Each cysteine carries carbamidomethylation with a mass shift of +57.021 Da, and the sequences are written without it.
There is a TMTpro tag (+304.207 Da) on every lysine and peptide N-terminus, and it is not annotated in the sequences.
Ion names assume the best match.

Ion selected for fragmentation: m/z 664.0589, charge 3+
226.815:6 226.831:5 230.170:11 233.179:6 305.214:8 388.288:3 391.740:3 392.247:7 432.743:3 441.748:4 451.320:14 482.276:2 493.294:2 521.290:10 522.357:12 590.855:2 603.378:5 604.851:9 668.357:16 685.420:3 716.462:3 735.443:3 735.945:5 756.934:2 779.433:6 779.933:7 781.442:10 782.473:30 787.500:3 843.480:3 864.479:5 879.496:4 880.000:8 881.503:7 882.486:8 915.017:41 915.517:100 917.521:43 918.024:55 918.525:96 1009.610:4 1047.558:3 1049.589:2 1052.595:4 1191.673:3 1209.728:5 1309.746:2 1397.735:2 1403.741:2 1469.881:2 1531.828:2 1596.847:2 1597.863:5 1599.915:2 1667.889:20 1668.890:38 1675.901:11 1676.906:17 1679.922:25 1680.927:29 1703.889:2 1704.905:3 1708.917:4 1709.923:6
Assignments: [(451.32, "y1 +K"), (522.36, "y2 +A"), (685.42, "y3 +Y"), (782.47, "y4 +P"), (391.74, "y4^2"), (1009.61, "y6 +AR"), (1209.73, "y8 +TV"), (1469.88, "y10 +FI"), (735.44, "y10^2"), (392.25, "b1 +S"), (521.29, "b2 +E"), (668.36, "b3 +F"), (781.44, "b4 +I"), (882.49, "b5 +T"), (1052.60, "b7 +VA"), (604.85, "b8^2 +R"), (864.48, "b5-H2O"), (1191.67, "b8-NH3"), (493.29, "a2"), (305.21, "intact tag"), (735.95, "y10^2 13C")]
Assignment: SEFITVARPYAK - very high, 99%
Modifications: only the fixed ones
Explained intensity: 21%
Cleavages seen: 11 of 11
Measured neutral mass: 1989.155 Da
Stretches of unproven order: none

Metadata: Peptides were generated by digestion with trypsin. Mass spectrometer: Orbitrap Fusion Lumos.